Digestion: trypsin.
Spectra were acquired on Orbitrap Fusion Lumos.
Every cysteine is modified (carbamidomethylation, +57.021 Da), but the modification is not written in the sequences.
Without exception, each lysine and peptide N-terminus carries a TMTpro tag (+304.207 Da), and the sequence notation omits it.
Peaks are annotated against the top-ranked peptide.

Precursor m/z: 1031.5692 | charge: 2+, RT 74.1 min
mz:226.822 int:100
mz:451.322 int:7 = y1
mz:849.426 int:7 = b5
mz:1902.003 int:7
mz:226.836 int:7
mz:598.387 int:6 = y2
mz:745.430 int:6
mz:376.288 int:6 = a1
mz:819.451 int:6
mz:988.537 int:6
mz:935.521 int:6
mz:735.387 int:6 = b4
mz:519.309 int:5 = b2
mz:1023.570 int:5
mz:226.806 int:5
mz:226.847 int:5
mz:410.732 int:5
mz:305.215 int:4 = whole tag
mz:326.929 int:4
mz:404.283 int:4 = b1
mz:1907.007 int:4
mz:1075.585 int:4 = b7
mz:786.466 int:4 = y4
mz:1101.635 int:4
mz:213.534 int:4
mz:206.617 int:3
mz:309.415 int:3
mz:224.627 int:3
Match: VDTDNILNSSTFK, confident
Modifications: only the fixed ones | Elemental formula: C78[13C]14H150N18[15N]4O30 | Monoisotopic mass: 2061.1239 Da | Observed mass: 2061.124 Da | Residues whose order the peaks leave open: T3-D4, N8-S9, S10-T11